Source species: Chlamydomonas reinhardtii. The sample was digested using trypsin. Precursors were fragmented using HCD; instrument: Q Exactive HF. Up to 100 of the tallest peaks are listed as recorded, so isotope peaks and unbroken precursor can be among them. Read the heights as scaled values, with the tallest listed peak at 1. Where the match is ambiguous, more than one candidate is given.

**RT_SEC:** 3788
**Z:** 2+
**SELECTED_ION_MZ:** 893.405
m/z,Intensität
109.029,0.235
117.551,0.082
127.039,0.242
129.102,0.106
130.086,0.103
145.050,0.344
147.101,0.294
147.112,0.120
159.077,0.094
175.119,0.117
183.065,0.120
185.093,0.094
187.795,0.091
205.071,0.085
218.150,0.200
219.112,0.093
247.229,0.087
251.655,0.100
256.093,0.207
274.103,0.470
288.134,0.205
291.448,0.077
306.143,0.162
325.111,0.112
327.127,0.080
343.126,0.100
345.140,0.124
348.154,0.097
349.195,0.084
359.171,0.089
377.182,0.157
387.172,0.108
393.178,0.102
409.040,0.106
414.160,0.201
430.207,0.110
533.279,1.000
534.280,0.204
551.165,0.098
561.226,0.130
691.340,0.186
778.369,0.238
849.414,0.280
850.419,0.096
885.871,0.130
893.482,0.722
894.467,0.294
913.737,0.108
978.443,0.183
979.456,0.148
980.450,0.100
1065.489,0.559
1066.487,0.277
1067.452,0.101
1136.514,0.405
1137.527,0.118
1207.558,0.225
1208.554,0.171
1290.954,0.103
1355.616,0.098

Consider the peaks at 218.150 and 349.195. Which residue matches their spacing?
The distance between the peaks is 131.045, which fits the residue mass of methionine (M), 131.040.

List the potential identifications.
1) ASDASFAASEASSAPSMAK: secure, 99%

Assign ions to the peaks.
129.10 = y1-H2O; 130.09 = y1-NH3; 147.11 = y1; 159.08 = b2; 185.09 = internal PS; 218.15 = y2; 219.11 = internal FA; 256.09 = b3-H2O; 274.10 = b3; 288.13 = internal ASF-H2O; 306.14 = internal ASF; 327.13 = b4-H2O; 345.14 = b4; 349.20 = y3; 377.18 = internal ASFA; 387.17 = internal APSM; 414.16 = b5-H2O; 533.28 = y5; 534.28 = y5 isotope; 561.23 = b6-H2O; 691.34 = y7; 778.37 = y8; 849.41 = y9; 850.42 = y9 isotope; 978.44 = y10; 1065.49 = y11; 1066.49 = y11 isotope; 1136.51 = y12; 1137.53 = y12 isotope; 1207.56 = y13; 1208.55 = y13 isotope

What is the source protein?
EF-hand domain-containing protein (CHLRE_16g693204v5, A0A2K3CSE6), residues 480 to 498.

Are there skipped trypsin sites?
None were missed.

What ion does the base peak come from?
At m/z 533.279: y5, corresponding to the last 5 residues (PSMAK), charge 1+.

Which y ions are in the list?
y1, y2, y3, y5, y7, y8, y9, y10, y11, y12 and y13.